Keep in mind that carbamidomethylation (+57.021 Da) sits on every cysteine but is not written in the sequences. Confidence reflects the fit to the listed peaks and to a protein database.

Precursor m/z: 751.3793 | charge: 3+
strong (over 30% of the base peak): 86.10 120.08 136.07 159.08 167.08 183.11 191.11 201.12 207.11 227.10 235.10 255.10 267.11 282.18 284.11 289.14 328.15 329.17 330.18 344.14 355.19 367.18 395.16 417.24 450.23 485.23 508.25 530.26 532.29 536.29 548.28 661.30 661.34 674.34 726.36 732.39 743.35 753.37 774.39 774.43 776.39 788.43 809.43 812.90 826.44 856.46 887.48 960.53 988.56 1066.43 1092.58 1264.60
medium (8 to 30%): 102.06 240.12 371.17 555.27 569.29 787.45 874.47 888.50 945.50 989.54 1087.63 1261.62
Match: EHQLENGEEVVTLLEDLER - 0.99
Molecular formula: C95H154N26O37 | Calculated monoisotopic mass: 2251.0968 Da | Measured neutral mass: 2251.116 Da | Order taken from the database: E1-H2, E5-E9, E15-D16, L17-R19
Matched peaks:
1066.43 b9+
661.30 y5+
86.10 imm. L/I
774.39 y6+
395.16 b3+
887.48 y7+
417.24 y3+
508.25 b4+
1264.60 b11+
485.23 int(QLEN)
267.11 b2+
102.06 a1+

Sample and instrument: The sample under study is from Homo sapiens. Sample details: material: induced pluripotent stem cells; strain: 32R1-P32. enzyme=trypsin. Acquired on TripleTOF 5600.